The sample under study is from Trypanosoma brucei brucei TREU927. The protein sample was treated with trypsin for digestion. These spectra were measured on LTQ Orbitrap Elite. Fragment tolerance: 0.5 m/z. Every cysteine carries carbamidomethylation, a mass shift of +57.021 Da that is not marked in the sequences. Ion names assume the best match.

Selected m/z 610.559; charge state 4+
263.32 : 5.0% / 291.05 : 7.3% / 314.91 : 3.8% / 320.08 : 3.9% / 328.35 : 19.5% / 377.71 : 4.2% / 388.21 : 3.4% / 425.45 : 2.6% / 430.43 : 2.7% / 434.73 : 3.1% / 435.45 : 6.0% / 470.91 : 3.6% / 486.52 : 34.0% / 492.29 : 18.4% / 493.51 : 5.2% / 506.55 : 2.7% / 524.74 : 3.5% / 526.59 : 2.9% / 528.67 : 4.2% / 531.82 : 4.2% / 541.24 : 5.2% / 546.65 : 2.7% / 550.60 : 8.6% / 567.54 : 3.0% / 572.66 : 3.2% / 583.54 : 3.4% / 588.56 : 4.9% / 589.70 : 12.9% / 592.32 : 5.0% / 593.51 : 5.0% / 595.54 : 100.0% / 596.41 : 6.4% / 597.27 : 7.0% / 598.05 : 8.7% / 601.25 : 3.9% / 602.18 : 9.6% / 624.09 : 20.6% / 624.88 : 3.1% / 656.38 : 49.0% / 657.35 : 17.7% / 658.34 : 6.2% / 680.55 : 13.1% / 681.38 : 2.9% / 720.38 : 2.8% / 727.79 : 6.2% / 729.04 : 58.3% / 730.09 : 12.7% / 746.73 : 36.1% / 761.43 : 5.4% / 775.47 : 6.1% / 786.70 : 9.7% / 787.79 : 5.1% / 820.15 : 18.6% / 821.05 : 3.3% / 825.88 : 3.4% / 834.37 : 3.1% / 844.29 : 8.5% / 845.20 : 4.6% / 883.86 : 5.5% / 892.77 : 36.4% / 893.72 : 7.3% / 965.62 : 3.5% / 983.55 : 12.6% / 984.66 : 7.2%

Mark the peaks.
| m/z | ion |
|---|---|
| 775.47 | y6 |
| 550.60 | y9^2+ +NPI |
| 624.09 | y10^2+ +F |
| 680.55 | y11^2+ +L |
| 729.04 | y12^2+ +P |
| 486.52 | y12^3+ |
| 786.70 | y13^2+ +D |
| 844.29 | y14^2+ +D |
| 892.77 | y15^2+ +P |
| 595.54 | y15^3+ |
| 656.38 | b6 |
| 983.55 | b9 +PDD |
| 492.29 | b9^2+ |
| 597.27 | b11^2+ +PL |
| 657.35 | b6 iso1 |
| 984.66 | b9 iso1 |

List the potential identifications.
TGRLPMPDDPLFNPIHMANFR (prob. 0.99)

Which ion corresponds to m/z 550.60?
The signal at m/z 550.60 corresponds to y9^2+, namely the last 9 residues (NPIHMANFR), charge 2+.

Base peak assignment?
Ion y15^3+ is the peak at m/z 595.54: the last 15 residues (PDDPLFNPIHMANFR), charge 3+.

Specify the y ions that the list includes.
y6, y9, y10, y11, y12, y13, y14 and y15.